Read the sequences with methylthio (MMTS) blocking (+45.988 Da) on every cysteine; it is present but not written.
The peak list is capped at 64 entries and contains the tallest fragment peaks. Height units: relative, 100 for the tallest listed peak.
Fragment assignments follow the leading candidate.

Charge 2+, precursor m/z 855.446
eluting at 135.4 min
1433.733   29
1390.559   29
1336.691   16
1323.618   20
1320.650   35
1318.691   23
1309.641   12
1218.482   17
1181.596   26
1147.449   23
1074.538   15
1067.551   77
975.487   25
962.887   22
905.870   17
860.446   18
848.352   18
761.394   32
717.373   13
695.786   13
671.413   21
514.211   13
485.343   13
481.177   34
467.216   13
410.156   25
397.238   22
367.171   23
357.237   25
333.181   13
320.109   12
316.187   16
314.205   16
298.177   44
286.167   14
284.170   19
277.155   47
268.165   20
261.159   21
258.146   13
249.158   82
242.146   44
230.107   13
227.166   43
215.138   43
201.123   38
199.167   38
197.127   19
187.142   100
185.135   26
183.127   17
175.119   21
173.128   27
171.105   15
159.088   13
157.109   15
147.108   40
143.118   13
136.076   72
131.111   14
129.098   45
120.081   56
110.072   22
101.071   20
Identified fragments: {"y(4)": 485.343, "y(11)": 1320.650, "y(12) +I": 1433.733, "y(12)²⁺": 717.373, "b(2) +IY": 277.155, "a(2)": 249.158, "imm(Y)": 136.076}
Potential peptides:
1. IYIDCSEILEKPIK - 0.60

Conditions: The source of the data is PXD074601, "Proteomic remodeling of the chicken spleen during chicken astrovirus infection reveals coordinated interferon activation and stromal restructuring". The biological source of the sample is Gallus gallus. The study asks how chicken astrovirus infection, linked to white chick syndrome, changes the spleen proteome. Twenty-one-day-old specific-pathogen-free White Leghorn chickens were orally infected with the virus or given PBS, and spleens taken 4 days later were compared by label-free quantitative proteomics and integrated with earlier RNA-seq data. Sample details: strain: specific-pathogen-free White Leghorn; material: spleen; time: 4 days post-infection. Digestion protease: trypsin. Note that the instrument was Q Exactive.